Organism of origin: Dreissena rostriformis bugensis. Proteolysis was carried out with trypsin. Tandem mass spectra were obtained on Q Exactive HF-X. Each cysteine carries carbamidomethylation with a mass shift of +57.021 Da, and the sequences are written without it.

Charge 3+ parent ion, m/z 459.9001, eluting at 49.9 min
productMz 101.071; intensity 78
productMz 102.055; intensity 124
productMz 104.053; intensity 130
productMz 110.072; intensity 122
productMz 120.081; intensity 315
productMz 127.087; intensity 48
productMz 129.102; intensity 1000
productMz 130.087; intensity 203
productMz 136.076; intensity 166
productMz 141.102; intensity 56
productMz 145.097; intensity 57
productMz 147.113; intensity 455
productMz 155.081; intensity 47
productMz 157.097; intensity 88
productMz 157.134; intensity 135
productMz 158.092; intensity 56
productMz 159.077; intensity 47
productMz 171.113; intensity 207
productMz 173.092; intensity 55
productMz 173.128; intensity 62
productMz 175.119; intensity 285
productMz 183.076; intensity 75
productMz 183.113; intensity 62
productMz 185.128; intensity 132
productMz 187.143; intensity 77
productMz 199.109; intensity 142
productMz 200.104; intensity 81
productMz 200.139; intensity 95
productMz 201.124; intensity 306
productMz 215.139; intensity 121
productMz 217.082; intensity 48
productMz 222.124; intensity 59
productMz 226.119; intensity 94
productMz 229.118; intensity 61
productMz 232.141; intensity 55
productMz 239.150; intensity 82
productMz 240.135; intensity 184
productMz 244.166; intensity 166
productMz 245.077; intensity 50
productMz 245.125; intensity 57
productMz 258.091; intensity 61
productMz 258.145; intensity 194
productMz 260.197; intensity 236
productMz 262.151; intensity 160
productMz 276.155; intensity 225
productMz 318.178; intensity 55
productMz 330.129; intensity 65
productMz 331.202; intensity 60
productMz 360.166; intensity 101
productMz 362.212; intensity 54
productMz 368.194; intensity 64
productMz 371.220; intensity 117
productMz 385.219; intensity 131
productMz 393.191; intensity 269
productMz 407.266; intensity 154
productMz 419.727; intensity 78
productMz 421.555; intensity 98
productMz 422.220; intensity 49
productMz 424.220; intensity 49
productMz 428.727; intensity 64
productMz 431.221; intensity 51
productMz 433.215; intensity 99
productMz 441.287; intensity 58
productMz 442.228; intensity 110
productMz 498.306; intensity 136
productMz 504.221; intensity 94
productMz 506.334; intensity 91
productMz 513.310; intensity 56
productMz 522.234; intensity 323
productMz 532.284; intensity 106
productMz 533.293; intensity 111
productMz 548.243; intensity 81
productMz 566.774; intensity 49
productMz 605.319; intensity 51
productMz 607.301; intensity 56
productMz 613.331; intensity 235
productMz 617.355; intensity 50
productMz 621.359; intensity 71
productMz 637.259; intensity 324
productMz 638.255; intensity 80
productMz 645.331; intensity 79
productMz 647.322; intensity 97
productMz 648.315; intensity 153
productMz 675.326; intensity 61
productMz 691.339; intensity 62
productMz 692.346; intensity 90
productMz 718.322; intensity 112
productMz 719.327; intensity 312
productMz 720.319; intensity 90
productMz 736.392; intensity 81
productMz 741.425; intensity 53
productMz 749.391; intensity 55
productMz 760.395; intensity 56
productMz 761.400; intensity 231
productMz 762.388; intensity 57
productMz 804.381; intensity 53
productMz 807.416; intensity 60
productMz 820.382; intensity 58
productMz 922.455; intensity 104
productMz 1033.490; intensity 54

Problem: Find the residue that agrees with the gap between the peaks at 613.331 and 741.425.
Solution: The step is 128.094; lysine (K) has residue mass 128.095 and matches it.

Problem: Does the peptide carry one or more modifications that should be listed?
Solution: No reportable modification.

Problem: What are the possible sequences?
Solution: {"DIRLDKDEMSR": "99%"}

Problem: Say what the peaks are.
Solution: 102.06: Imm-E, 104.05: Imm-M, 158.09: y1-NH3, 175.12: y1, 201.12: a2, 229.12: b2, 245.13: y2-NH3, 262.15: y2, 362.21: b6-H2O²⁺, 368.19: b3-NH3, 371.22: b6²⁺, 385.22: b3, 393.19: y3, 419.73: b7-H2O²⁺, 421.56: y10³⁺, 428.73: b7²⁺, 498.31: b4, 504.22: y4-H2O, 522.23: y4, 566.77: y9-NH3²⁺, 613.33: b5, 637.26: y5, 741.43: b6